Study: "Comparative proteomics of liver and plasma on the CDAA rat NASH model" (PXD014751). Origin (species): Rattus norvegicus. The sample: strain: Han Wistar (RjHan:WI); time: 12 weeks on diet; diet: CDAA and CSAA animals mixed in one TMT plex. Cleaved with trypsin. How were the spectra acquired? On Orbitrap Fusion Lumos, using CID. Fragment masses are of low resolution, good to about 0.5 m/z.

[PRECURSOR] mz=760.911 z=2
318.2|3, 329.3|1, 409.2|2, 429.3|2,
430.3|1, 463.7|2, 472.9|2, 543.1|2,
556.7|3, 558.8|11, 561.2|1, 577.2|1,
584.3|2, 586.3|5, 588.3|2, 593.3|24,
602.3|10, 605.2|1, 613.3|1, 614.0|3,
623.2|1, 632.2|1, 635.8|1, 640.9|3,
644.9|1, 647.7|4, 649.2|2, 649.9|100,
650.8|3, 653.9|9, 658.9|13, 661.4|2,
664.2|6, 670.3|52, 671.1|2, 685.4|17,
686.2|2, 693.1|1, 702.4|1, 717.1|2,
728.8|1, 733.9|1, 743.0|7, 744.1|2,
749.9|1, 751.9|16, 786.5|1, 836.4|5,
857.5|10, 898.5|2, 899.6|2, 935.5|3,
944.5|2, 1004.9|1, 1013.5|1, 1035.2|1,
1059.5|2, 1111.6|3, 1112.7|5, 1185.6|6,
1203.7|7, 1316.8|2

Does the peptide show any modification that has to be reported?
Yes. Modification list: a TMT 6/10/11-plex tag on the N-terminus.

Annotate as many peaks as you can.
y2 = 318.2, y5 = 577.2, b4 = 586.3, y6 = 664.2, b5 = 685.4, b5+i = 686.2, prec-H2O^2 = 751.9, y8 = 836.4, b7 = 857.5, y9 = 935.5, b8 = 944.5, b9 = 1059.5, b11-H2O = 1185.6, b11 = 1203.7, b12 = 1316.8

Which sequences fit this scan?
[+229.1629]-AATIVATSDGSLW [near certain, 98%]

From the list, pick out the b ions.
b4, b5, b7, b8, b9, b11 and b12.

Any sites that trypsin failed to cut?
None were missed.

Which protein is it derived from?
cAMP-dependent protein kinase type II-alpha regulatory subunit (Prkar2a, P12368), residues 215 to 227.